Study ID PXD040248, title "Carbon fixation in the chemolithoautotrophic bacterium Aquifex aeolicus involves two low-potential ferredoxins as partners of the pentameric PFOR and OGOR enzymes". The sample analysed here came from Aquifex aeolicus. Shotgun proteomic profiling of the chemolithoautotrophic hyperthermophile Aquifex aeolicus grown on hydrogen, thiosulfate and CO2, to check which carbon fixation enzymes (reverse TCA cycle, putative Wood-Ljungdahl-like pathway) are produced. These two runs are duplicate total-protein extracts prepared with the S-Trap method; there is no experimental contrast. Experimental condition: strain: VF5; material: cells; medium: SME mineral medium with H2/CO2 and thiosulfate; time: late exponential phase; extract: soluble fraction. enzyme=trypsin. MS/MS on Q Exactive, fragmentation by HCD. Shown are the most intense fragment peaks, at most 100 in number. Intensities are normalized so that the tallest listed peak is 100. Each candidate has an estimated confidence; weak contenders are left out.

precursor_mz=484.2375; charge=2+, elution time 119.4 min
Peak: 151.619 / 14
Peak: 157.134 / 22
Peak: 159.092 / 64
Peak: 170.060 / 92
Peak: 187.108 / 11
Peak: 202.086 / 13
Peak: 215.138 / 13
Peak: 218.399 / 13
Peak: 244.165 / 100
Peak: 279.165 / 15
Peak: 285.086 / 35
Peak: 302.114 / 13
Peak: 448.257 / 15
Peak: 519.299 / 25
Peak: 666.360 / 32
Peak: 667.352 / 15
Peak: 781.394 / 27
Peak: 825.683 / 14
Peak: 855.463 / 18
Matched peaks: immonium W = 159.092; y2+ = 244.165; b2+ = 302.114; y4+ = 448.257; y5+ = 519.299; y6+ = 666.360; y7+ = 781.394
Putative IDs:
- WDFAGFPK (confidence 99%)
Monoisotopic mass: 966.4600 Da
Matched intensity: 50%
Backbone bonds with an ion: 5 of 7
Protein match: Large ribosomal subunit protein uL3 (rplC, O66431)
Position in protein: 128-135
Stretches of unproven order: G5-F6, P7-K8